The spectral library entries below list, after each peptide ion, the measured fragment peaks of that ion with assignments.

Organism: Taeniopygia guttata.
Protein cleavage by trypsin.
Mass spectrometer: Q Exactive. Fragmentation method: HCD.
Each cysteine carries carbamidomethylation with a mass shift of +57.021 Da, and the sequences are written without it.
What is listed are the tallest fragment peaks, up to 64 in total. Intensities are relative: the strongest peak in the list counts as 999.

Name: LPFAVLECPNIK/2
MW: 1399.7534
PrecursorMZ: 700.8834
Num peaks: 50
97.721 32
107.650 41
109.503 33
120.081 243 F immonium
123.130 33
136.077 122
154.510 34
175.119 72
183.149 229 a2
185.165 244
195.148 44
197.163 32
199.180 732
211.144 151 b2
212.103 39
213.160 146
217.134 160
219.113 49
227.175 999
231.171 46
243.168 49 y2-NH3
245.128 186
259.166 64
268.555 34
276.303 36
303.177 73
305.180 32
316.167 303 internal PFA
340.259 162
358.215 44 b3
371.203 38
404.224 78
411.333 40
415.233 77 internal PFAV
429.248 74 b4
471.293 197 y4
517.879 39
556.287 39
631.325 56 y5
717.333 50
719.345 56
733.324 42
735.333 38
760.360 78 y6
873.445 202 y7
972.510 169 y8
1043.553 190 y9
1131.241 35
1190.630 81 y10
1390.189 36
Match probability: 0.99

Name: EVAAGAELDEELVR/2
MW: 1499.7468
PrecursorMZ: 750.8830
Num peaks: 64
110.072 449
115.087 93
120.081 491
127.086 107
128.071 159
128.082 446
129.066 283
129.103 735
130.087 352
133.086 344
136.076 210
143.081 225
147.113 514
155.081 263
158.093 107 y1-NH3
171.113 81
175.119 521 y1
183.113 310
183.149 108
185.091 91
185.128 80
185.165 97
197.127 102
199.181 457
200.103 193 internal AAG
201.123 999 a2
204.133 101
211.108 178 b2-H2O
211.142 103
213.160 78
214.118 199
227.176 574
229.117 442 b2
235.107 107
242.149 90 internal VAA
254.150 94
255.107 92
258.108 194 internal GAE
258.143 81
268.165 106
282.145 459 b3-H2O
300.156 343 b3
318.144 173
403.233 230
410.202 230 b5-H2O
431.229 359
463.227 80
516.320 81 y4
524.280 81
534.267 179
544.315 91
614.352 454
637.300 107
645.351 212 y5
727.429 178
760.381 402 y6
873.465 415 y7
953.602 446
1002.507 479 y8
1073.538 221 y9
1130.569 783 y10
1201.596 388 y11
1272.646 345 y12
1273.609 138
Match probability: 0.99

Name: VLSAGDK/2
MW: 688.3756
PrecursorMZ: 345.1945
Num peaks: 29
55.055 46
60.056 44
70.066 31
72.081 999 V immonium
72.086 38
84.045 37
84.081 118 K-NH3 immonium
86.097 541 L/I immonium
86.515 20
102.056 24
110.071 37
129.102 107 y1-H2O
130.086 42 y1-NH3
136.076 28
147.113 133 y1
159.077 36 internal SA
166.775 21
167.093 32
175.118 23
185.165 459 a2
195.088 32
209.597 31
213.159 43 b2
262.139 32 y2
319.162 86 y3
331.126 28 internal SAGD
390.198 79 y4
477.230 399 y5
590.314 91 y6
Match probability: 0.99